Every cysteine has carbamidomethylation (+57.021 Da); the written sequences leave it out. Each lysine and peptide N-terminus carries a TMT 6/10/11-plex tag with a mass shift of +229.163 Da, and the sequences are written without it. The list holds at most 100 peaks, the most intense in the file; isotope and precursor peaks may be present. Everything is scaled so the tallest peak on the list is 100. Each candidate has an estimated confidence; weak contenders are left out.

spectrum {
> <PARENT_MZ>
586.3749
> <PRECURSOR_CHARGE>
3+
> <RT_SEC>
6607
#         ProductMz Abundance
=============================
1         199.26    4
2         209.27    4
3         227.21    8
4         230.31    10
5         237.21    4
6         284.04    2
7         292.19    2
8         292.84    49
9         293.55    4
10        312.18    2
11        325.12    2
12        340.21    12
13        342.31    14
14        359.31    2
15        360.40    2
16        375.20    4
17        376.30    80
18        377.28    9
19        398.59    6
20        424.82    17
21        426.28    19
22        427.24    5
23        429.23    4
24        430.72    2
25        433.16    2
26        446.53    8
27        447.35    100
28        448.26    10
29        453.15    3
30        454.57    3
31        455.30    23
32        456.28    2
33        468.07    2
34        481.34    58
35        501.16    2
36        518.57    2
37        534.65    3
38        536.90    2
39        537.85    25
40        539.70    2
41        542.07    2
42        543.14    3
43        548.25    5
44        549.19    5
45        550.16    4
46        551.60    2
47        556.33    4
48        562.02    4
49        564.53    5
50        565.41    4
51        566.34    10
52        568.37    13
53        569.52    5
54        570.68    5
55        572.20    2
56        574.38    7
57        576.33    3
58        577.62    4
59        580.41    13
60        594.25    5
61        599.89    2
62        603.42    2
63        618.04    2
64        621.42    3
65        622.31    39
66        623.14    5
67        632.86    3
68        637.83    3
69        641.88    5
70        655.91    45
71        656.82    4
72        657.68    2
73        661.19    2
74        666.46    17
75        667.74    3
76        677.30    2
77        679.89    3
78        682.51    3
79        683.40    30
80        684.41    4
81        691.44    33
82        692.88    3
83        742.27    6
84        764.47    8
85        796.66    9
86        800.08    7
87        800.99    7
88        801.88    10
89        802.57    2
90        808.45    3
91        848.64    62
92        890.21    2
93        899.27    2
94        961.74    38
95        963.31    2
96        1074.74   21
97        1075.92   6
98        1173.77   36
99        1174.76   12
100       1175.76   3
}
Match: PVPVPELLVHAK, 99%
PTMs: only the fixed ones; Monoisotopic mass: 1756.1017 Da; Cleavages seen: 9 of 11; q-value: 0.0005; Protein: Rho GTPase activation protein (PAPYR_9731, A0ABQ8UBS4); Location: 195-206; Observed mass: 1756.103 Da; Residues the ladder does not order: P1-V2, P5-E6
Fragment matches: y1 = 376.30; y2 = 447.35; y3^2 = 292.84; y4 = 683.40; y4^2 = 342.31; y5 = 796.66; y6^2 = 455.30; y8^2 = 568.37; y9^2 = 618.04; b2 = 426.28; b4 = 622.31; b6 = 848.64; b6^2 = 424.82; b7 = 961.74; b7^2 = 481.34; b8 = 1074.74; b8^2 = 537.85; b9 = 1173.77; b10^2 = 655.91; b11^2 = 691.44; y3-H2O = 566.34; y10^2 or y4-NH3 = 666.46; parent-H2O^3 = 580.41; y1 iso1 = 377.28; b2 iso1 = 427.24; y2 iso1 = 448.26; b4 iso1 = 623.14; y4 iso1 = 684.41; b8 iso1 = 1075.92; b9 iso1 = 1174.76

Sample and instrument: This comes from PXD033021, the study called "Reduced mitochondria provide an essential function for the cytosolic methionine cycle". Sample source (organism): Paratrimastix pyriformis. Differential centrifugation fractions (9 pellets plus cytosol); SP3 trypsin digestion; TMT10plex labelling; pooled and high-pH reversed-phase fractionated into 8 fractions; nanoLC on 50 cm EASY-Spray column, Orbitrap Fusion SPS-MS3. Recorded for this sample: material: cells; tmt channels: differential centrifugation subcellular fractions (LOPIT). Proteins were subjected to digestion with trypsin. Fragmentation: CID; instrument: Orbitrap Fusion. Fragment masses are of low resolution, good to about 0.5 m/z.